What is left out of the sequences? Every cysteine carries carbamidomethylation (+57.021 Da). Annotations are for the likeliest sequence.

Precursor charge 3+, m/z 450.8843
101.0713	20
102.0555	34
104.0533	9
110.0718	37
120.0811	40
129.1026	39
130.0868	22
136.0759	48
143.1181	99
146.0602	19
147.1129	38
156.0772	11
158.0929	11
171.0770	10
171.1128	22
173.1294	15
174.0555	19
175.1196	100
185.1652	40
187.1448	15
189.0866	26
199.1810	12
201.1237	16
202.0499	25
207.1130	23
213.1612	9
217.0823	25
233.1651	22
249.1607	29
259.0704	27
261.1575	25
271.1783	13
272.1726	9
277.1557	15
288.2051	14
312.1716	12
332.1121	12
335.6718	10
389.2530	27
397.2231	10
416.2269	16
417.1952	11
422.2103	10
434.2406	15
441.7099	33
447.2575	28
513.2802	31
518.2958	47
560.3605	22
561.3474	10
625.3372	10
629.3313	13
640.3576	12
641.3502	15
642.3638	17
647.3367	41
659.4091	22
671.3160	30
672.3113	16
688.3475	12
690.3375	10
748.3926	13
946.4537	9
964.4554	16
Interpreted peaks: 175.1196 is y1 | 288.2051 is y2 | 389.2530 is y3 | 518.2958 is y4 | 647.3367 is y5 | 748.3926 is y6 | 964.4554 is y8 | 171.1128 is b2 | 158.0929 is y1-NH3 | 271.1783 is y2-NH3 | 629.3313 is y5-H2O | 946.4537 is y8-H2O | 143.1181 is a2 | 332.1121 is internal-SED | 102.0555 is Imm-E
Top hit: GLSEDTTEETLR
Confidence: 99%
Not ruled out: none found
Elemental formula: C54H91N15O25; Mass error: +0.0 ppm; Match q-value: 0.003; Neutral mass: 1349.631 Da; Order taken from the database: G1-L2, S3-E4, D5-T6

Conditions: Conditions of this sample: organism: Gallus gallus; fraction: high-pH fraction 7. Proteolysis: trypsin. Which instrument and fragmentation? Q Exactive and HCD.